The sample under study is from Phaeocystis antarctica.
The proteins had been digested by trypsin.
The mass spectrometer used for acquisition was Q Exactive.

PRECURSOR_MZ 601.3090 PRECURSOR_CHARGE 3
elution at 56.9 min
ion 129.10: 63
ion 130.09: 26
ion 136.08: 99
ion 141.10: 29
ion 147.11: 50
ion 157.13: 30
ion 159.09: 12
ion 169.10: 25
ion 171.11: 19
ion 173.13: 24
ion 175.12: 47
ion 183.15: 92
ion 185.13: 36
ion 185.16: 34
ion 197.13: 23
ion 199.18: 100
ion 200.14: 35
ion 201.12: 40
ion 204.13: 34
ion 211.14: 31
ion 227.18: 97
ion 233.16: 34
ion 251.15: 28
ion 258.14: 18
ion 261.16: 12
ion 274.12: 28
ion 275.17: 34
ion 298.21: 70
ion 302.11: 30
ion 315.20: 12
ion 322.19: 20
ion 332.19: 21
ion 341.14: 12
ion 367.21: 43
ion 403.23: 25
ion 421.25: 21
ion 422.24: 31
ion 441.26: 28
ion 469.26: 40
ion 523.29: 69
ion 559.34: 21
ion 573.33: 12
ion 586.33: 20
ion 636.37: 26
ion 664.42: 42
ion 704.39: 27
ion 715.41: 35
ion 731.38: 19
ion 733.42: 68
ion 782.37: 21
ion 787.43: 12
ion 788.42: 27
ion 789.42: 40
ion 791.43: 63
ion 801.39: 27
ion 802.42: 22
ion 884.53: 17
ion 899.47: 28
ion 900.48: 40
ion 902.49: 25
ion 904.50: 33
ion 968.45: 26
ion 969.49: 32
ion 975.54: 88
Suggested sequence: LFAHPSEEGTPITFAGK (confidence 99%)
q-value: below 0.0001
Assigned peaks: y5 = 523.29, y7 = 733.42, y1-H2O = 129.10, y1 = 147.11, y7²⁺ = 367.21, b4 = 469.26, y7-H2O = 715.41, a2 = 233.16, y2 = 204.13, y3 = 275.17, y4 = 422.24, a4 = 441.26, y6 = 636.37, y1-NH3 = 130.09, b9 = 968.45, b3 = 332.19, b7 = 782.37, y3-NH3 = 258.14, b2 = 261.16